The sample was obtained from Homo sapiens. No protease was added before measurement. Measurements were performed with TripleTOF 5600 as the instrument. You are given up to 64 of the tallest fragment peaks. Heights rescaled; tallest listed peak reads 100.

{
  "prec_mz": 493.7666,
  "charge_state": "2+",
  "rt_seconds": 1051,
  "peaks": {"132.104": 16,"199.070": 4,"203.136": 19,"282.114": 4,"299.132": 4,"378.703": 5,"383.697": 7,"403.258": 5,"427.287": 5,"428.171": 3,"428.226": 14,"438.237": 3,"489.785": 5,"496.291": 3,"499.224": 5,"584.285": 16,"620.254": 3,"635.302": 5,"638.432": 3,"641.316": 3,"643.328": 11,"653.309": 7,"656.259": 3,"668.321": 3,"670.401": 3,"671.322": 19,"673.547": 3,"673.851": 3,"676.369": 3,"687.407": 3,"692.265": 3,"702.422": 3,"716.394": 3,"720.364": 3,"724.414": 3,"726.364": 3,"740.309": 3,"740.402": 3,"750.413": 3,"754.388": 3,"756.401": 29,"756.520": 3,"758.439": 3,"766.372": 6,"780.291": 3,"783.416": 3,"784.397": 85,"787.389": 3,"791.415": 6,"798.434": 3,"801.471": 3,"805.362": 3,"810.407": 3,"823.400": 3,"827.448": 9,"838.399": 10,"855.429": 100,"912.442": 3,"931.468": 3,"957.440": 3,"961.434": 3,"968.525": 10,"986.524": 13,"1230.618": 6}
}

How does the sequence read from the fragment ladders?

Precursor (2+) at m/z 493.7666: neutral mass 985.519 Da.

y series, read from the C-terminus, beginning at water plus a proton (19.018):
y1 132.104: +113.086 = L/I
y2 203.136: +71.032 = A
y4 403.258: +200.122 = a gap consistent with L/I + S, or T + V
y6 687.407: +284.149 = a gap consistent with Q + R
Gap from the last y ion to MH+: 299.12 = residues left unassigned

Here is the b series, read from the N-terminus and starting from a proton (1.007):
b? 199.070: +198.063 = residues left unassigned
b? 428.171: +229.101 = a gap consistent with Q + T
b? 584.285: +156.114 = R
b? 671.322: +87.037 = S
b? 784.397: +113.075 = L/I
b? 855.429: +71.032 = A
Step from the last b ion to MH+ less water: 113.09 = L/I

From b 199.070, y 687.407 and the neutral mass: 101.06 = T
From b 428.171, y 687.407 and the neutral mass: 128.04 = Q

Reading, N- to C-terminus: [gap 198.063]TQRSLAL (unresolved stretches are given as masses). Any L could be I.

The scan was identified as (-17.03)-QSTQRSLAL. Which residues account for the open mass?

The gap of 198.063 is (-17.03)-QS, calculated 198.064.
Its calculated mass is 985.519 Da, and the precursor gives 985.519.

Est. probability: 98%
Peak labels:
| m/z | ion |
|---|---|
| 132.104 | y1+ |
| 199.070 | b2+ |
| 203.136 | y2+ |
| 282.114 | b3-H2O+ |
| 383.697 | b7-H2O++ |
| 403.258 | y4+ |
| 428.171 | b4+ |
| 428.226 | b8++ |
| 438.237 | y8++ |
| 584.285 | b5+ |
| 653.309 | b6-H2O+ |
| 670.401 | y6-NH3+ |
| 671.322 | b6+ |
| 687.407 | y6+ |
| 756.401 | a7+ |
| 766.372 | b7-H2O+ |
| 784.397 | b7+ |
| 827.448 | a8+ |
| 838.399 | b8-NH3+ |
| 855.429 | b8+ |
| 986.524 | prec+ |